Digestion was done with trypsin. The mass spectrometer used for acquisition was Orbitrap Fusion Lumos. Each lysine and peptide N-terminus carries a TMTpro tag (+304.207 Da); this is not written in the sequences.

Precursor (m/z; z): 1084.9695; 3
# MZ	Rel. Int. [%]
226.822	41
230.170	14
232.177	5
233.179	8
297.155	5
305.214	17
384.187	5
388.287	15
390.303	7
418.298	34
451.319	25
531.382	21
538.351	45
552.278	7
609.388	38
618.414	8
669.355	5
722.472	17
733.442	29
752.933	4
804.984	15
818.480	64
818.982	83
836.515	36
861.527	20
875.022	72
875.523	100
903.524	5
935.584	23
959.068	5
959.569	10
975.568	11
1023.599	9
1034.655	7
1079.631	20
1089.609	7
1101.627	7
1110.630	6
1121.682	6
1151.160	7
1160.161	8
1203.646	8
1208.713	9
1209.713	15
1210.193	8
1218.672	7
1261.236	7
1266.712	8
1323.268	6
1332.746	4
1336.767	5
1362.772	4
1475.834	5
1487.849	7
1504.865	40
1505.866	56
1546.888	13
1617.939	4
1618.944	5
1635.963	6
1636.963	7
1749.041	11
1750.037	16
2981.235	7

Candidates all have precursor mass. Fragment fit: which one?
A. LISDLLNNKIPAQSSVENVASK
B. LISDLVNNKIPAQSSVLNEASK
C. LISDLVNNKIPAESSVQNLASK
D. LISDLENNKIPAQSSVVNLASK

Chosen: D (LISDLENNKIPAQSSVVNLASK). Matched ions (b and y): 7 for A, 7 for B, 9 for C and 25 for D.

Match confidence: 99%
Explained peaks: 875.523 (b10++ iso1), 818.982 (b9++ iso1), 875.022 (b10++), 818.480 (b9++), 1505.866 (y12+ iso1), 538.351 (y2+), 1504.865 (y12+), 609.388 (y3+), 836.515 (y5+), 418.298 (b1+), 733.442 (b4+), 451.319 (y1+), 935.584 (y6+), 531.382 (b2+), 722.472 (y4+), 305.214 (tag ion), 1750.037 (b10+ iso1), 975.568 (b6+), 1749.041 (b10+), 959.569 (b12++ iso1), 1208.713 (y9+), 1203.646 (b8+), 618.414 (b3+), 1636.963 (b9+ iso1), 390.303 (a1+), 1034.655 (y7+), 1151.160 (b16-NH3++), 1487.849 (y12-NH3+), 1089.609 (b7+), 1635.963 (b9+), 1121.682 (y8+), 1618.944 (y13+ iso1), 297.155 (int. PAQ), 959.068 (b12++), 384.187 (int. PAQS), 1336.767 (y10+), 752.933 (y12++), 1617.939 (y13+)